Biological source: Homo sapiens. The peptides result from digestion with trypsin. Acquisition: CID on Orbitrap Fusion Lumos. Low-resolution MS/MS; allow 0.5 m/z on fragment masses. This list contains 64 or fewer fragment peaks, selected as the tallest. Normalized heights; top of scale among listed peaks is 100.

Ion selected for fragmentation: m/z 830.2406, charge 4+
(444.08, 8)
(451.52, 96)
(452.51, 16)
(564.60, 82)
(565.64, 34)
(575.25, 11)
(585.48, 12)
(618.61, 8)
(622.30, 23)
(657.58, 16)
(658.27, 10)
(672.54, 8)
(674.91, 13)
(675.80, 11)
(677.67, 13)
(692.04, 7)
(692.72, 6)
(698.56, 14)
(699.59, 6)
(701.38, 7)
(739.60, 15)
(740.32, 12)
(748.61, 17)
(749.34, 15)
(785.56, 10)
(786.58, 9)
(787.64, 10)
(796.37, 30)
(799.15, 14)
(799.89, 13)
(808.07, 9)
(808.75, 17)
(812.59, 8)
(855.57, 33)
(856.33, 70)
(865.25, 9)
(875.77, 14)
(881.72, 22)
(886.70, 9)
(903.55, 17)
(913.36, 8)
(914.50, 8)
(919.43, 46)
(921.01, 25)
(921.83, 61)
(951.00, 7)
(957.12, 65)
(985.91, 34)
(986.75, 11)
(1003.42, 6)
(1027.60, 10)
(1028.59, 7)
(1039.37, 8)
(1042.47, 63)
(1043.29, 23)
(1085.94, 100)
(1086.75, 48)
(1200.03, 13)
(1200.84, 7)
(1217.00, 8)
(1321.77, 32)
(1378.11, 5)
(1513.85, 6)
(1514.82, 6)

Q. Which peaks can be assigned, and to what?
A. 444.08 b5++ | 451.52 y1 | 452.51 y1 iso1 | 564.60 y2 | 565.64 y2 iso1 | 575.25 y7++ | 618.61 y8++ | 657.58 b3-NH3 or b9++ | 677.67 y3 | 739.60 y10++ | 787.64 b4 | 796.37 y11++ | 799.15 b12-H2O++ | 808.07 b12++ | 855.57 b13-H2O++ | 886.70 b5 | 921.01 b14++ or y5 | 985.91 b15++ | 1003.42 y15++ | 1042.47 b16++ | 1085.94 b17++ | 1200.03 b19++ | 1217.00 y19++ | 1513.85 b11 | 1514.82 b11 iso1

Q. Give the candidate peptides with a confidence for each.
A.
#1 (tmtpro)-IQQLVQDIASLTLLEISDLNELLK(tmtpro) (firm)

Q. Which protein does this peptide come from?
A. Large ribosomal subunit protein bL12m (MRPL12, P52815), residues 64 to 87.

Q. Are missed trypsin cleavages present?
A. None.

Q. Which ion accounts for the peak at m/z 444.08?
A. Ion: b5++. m/z: 444.08. Corresponds to the first 5 residues (IQQLV), charge 2+.

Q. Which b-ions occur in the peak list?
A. b4, b5, b11, b12, b15, b16, b17 and b19.